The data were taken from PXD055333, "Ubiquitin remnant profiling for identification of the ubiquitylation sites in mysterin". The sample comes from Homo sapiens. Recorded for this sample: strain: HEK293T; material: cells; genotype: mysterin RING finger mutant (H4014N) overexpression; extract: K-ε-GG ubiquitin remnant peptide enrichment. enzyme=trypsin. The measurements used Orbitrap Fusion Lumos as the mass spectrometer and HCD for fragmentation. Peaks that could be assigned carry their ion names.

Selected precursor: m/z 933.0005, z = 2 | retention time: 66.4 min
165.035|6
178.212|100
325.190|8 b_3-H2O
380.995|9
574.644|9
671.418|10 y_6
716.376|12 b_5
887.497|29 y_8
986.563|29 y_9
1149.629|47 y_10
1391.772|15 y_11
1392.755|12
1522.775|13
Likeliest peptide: ITQMK(+114.04)YVTDVGVLQR (confidence 90%)
Formula: C81H137N23O25S | Cleavages seen: 5 of 14 | Protein: Cell division control protein 45 homolog (CDC45, O75419) | Neutral mass: 1863.986 Da | Residues whose order the peaks leave open: I1-M4, T8-D9, V10-R15